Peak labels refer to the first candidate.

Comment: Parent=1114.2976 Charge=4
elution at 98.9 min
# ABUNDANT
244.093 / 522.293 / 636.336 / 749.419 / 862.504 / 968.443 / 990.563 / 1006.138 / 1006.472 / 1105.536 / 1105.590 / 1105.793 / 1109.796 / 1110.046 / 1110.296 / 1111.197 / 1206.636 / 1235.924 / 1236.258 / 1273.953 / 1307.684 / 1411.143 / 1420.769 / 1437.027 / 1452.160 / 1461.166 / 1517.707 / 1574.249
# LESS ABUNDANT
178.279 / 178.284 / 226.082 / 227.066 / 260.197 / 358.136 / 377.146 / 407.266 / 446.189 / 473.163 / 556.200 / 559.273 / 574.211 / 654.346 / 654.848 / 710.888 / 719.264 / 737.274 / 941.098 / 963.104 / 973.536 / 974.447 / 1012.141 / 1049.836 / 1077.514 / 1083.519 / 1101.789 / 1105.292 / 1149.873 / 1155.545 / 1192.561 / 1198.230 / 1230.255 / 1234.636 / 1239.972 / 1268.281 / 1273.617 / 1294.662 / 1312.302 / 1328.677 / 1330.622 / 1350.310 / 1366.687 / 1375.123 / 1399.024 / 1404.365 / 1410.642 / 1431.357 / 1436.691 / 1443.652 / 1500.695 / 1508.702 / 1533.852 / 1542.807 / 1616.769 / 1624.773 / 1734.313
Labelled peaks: b2-H2O at 226.08 | b2-NH3 at 227.07 | b2 at 244.09 | y2 at 260.20 | b3 at 358.14 | internal-NDF at 377.15 | y3 at 407.27 | internal-TTDQ at 446.19 | b4 at 473.16 | y4 at 522.29 | b5-H2O at 556.20 | b5 at 574.21 | y5 at 636.34 | y11²⁺ at 654.35 | y11²⁺+i at 654.85 | y12²⁺ at 710.89 | b6-H2O at 719.26 | b6 at 737.27 | y6 at 749.42 | y7 at 862.50 | b17²⁺ at 968.44 | y8-NH3 at 973.54 | b26³⁺ at 974.45 | y8 at 990.56 | b27³⁺ at 1012.14 | b28³⁺ at 1049.84 | b29³⁺ at 1083.52 | y9 at 1105.59 | prec-H2O⁴⁺ at 1109.80 | prec-NH3⁴⁺ at 1110.05 | prec-NH3⁴⁺+i at 1110.30 | b31³⁺ at 1155.55 | b32³⁺ at 1198.23 | y10 at 1206.64 | b33³⁺ at 1235.92 | b33³⁺+i at 1236.26 | y33³⁺ at 1239.97 | b34³⁺ at 1273.62 | b34³⁺+i at 1273.95 | y11 at 1307.68 | b24²⁺ at 1375.12 | y37³⁺ at 1404.37 | b25²⁺ at 1410.64 | b25²⁺+i at 1411.14 | y12 at 1420.77 | b38³⁺ at 1436.69 | b38³⁺+i at 1437.03 | b26-H2O²⁺ at 1452.16 | b26²⁺ at 1461.17 | b27-H2O²⁺ at 1508.70 | b27²⁺ at 1517.71 | y13 at 1533.85 | b28²⁺ at 1574.25 | b29²⁺ at 1624.77
Interpretation: DQNDTYYDAATIHNISLATLHDEFATILTTDQLINDFIK
Estimated confidence: 99%
Alternative assignments: none
PTMs: none
Theoretical neutral mass: 4453.1602 Da
Mass error: +0.3 ppm
Intensity explained: 78%
Bond coverage: 21 of 38
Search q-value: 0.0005
Source protein: Uncharacterized isochorismatase family protein YrdC (yrdC, O07081)
Order not shown by the fragments: D1-Q2, Y7-L17, A18-F24

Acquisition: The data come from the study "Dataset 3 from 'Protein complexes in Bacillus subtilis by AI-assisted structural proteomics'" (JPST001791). Taxon: Bacillus subtilis subsp. subtilis str. 168. The sample: strain: 168; material: cells, soluble proteome; treatment: in-cell crosslinking with DSSO; extract: crosslinked peptides enriched by cation exchange and size exclusion chromatography. Proteolysis: trypsin. These spectra were measured on Orbitrap Fusion Lumos.